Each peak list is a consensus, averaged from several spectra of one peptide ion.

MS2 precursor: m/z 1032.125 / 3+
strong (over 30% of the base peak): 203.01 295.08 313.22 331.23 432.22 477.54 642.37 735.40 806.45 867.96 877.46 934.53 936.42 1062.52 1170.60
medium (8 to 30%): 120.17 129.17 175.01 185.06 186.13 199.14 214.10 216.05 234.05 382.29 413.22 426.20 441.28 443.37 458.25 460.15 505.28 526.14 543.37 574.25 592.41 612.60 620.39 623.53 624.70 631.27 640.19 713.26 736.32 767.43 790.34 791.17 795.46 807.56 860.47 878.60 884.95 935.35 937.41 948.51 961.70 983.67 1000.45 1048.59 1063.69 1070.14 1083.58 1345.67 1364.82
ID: M[Oxidation]M[Oxidation]PLSQTDFSPSQFTSSQNAAADSTTPSK - 99%
Elemental formula: C128H200N34O51S2
Cleavages seen: 15 of 28
Order not fixed by the main ion series: P3-L4, Q6-D8, P11-Q18, S24-T25, S28-K29
Explained peaks: Imm-F at 120.17, y1-H2O at 129.17, y2 at 234.05, b2 at 295.08, y3-H2O at 313.22, y3 at 331.23, y4 at 432.22, b4 at 505.28, b5-H2O at 574.25, b5 at 592.41, y6 at 620.39, y7 at 735.40, y7 iso1 at 736.32, y8 at 806.45, y8 iso1 at 807.56, y9-NH3 at 860.47, y9 at 877.46, y9 iso1 at 878.60, b8 at 936.42, b8 iso1 at 937.41, y10 at 948.51, y11 at 1062.52, y11 iso1 at 1063.69, b9 at 1083.58, b10 at 1170.60

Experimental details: Taxonomy: Zea mays. Fragment ions were generated by HCD. Fragment tolerance: 0.5 m/z.